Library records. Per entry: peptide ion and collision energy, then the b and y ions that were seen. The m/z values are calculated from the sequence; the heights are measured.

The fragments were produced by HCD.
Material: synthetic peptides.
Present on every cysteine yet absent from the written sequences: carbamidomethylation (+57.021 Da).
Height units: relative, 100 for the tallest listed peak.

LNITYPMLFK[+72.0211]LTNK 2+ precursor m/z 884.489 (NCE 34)
147.113[19%] <y1>
228.134[100%] <b2>
261.156[7%] <y2>
341.218[13%] <b3>
362.203[11%] <y3>
442.266[24%] <b4>
475.287[9%] <y4>
582.328[8%] <y9++>
675.404[12%] <y5>
822.472[21%] <y6>
827.947[7%] <y13++>
935.556[10%] <y7>
1163.649[92%] <y9>
1326.713[24%] <y10>
1427.760[21%] <y11>

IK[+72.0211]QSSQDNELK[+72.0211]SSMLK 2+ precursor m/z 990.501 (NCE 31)
147.113[5%] <y1>
260.197[3%] <y2>
314.207[24%] <b2>
391.237[2%] <y3>
442.266[8%] <b3>
478.269[4%] <y4>
487.233[1%] <b8++>
529.298[3%] <b4>
565.301[11%] <y5>
708.354[2%] <b11++>
744.389[1%] <b6>
751.870[1%] <b12++>
765.417[4%] <y6>
878.502[4%] <y7>
917.449[1%] <b15++>
933.959[1%] <y15++>
973.458[100%] <b8>
1007.544[1%] <y8>
1102.501[1%] <b9>
1121.587[4%] <y9>
1215.585[1%] <b10>
1236.614[5%] <y10>
1364.673[1%] <y11>
1415.701[1%] <b11>
1451.705[2%] <y12>
1538.737[6%] <y13>
1666.795[4%] <y14>

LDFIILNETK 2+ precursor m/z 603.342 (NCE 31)
147.113[12%] <y1>
229.118[49%] <b2>
248.160[17%] <y2>
376.187[61%] <b3>
489.271[17%] <b4>
491.246[31%] <y4>
602.355[8%] <b5>
604.330[71%] <y5>
717.414[100%] <y6>
830.498[36%] <y7>
977.567[31%] <y8>
1059.572[1%] <b9>
1092.594[17%] <y9>

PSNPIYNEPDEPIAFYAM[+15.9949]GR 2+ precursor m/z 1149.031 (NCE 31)
175.119[17%] <y1>
185.092[7%] <b2>
232.140[20%] <y2>
299.135[70%] <b3>
379.176[22%] <y3>
396.188[31%] <b4>
450.213[21%] <y4>
509.272[38%] <b5>
585.784[3%] <y10++>
613.276[18%] <y5>
672.335[26%] <b6>
691.824[1%] <y12++>
760.345[10%] <y6>
786.378[21%] <b7>
831.382[12%] <y7>
894.898[5%] <y15++>
915.421[30%] <b8>
944.466[4%] <y8>
999.967[19%] <y17++>
1012.473[2%] <b9>
1041.519[32%] <y9>
1127.500[3%] <b10>
1170.561[23%] <y10>
1256.543[5%] <b11>
1285.588[8%] <y11>
1353.596[1%] <b12>
1382.641[100%] <y12>
1466.680[2%] <b13>
1511.683[10%] <y13>
1537.717[2%] <b14>
1625.726[28%] <y14>
1788.790[11%] <y15>
1998.927[5%] <y17>

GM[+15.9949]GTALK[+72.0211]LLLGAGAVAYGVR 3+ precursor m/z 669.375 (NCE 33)
175.119[17%] <y1>
494.272[6%] <y4>
565.309[19%] <y5>
664.378[11%] <y6>
735.415[10%] <y7>
792.436[18%] <y8>
863.473[9%] <y9>
916.503[42%] <b19++>
920.495[23%] <y10>
973.539[8%] <b9>
1086.623[100%] <b10>

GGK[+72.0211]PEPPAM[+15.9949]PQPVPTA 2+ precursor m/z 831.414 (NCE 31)
115.050[1%] <b2>
191.103[13%] <y2>
288.155[100%] <y3>
315.166[83%] <b3>
412.219[8%] <b4>
484.277[7%] <y5>
541.262[15%] <b5>
638.306[7%] <b12++>
709.388[14%] <y7>
735.367[3%] <b7>
806.404[9%] <b8>
953.440[5%] <b9>
1121.566[23%] <y11>
1178.551[4%] <b11>
1275.604[1%] <b12>
1347.661[1%] <y13>
1374.672[9%] <b13>

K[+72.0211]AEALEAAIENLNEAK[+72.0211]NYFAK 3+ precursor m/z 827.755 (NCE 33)
147.113[100%] <y1>
218.150[40%] <y2>
272.160[37%] <b2>
365.218[35%] <y3>
393.206[30%] <b7++>
401.203[19%] <b3>
472.240[27%] <b4>
528.282[33%] <y4>
585.324[20%] <b5>
642.325[40%] <y5>
692.349[24%] <y11++>
714.367[29%] <b6>
785.404[46%] <b7>
842.441[92%] <y6>
856.441[83%] <b8>
913.478[57%] <y7>
1156.563[72%] <y9>
1383.690[20%] <y11>

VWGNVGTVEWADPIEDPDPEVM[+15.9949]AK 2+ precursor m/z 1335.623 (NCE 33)
147.113[11%] <y1>
218.150[13%] <y2>
286.155[24%] <b2>
343.176[9%] <b3>
365.185[26%] <y3>
457.219[35%] <b4>
464.254[15%] <y4>
556.288[17%] <b5>
690.349[100%] <y6>
714.357[8%] <b7>
902.429[61%] <y8>
942.468[7%] <b9>
1017.456[12%] <y9>
1356.635[20%] <y12>